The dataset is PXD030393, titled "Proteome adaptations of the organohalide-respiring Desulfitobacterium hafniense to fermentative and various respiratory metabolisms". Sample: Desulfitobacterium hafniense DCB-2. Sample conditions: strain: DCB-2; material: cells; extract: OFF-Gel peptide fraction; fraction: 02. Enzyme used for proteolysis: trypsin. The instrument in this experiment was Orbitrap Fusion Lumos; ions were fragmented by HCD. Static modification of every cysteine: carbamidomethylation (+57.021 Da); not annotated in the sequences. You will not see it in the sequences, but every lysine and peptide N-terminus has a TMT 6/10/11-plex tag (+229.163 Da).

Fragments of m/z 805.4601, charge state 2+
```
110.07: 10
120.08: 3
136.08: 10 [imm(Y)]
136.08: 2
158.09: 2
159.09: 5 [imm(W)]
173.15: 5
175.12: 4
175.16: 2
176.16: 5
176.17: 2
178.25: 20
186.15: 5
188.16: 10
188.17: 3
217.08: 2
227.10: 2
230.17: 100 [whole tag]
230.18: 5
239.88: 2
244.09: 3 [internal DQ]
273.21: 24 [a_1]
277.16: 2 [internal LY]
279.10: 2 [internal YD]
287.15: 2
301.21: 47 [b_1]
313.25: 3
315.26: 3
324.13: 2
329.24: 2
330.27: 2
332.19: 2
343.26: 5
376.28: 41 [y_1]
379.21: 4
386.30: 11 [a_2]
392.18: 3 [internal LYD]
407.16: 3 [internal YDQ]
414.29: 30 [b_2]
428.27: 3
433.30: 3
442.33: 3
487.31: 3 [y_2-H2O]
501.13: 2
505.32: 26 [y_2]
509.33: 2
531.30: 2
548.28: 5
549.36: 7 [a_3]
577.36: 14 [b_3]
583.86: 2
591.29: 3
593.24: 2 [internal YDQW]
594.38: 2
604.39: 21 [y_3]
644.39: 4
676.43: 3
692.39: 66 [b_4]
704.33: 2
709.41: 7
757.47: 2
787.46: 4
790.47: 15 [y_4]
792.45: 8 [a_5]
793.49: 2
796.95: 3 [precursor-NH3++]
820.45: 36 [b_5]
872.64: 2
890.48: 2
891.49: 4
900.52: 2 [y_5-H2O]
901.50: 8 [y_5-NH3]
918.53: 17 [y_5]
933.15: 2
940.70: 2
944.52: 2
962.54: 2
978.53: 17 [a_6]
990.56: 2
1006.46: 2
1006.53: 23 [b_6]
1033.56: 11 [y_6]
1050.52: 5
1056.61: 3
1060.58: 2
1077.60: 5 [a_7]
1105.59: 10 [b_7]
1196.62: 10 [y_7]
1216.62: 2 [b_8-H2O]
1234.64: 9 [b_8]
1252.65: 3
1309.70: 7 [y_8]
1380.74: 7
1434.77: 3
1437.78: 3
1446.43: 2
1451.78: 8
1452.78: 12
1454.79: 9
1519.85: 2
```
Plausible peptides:
1. ALYDQWVEK (confidence 99%)
Monoisotopic mass: 1608.8917 Da
Bond coverage: 8 of 8
From protein: CoA-substrate-specific enzyme activase (Dhaf_2933, B8FYN3)
Protein positions: 1172-1180
Cleavage: one end was not made by the enzyme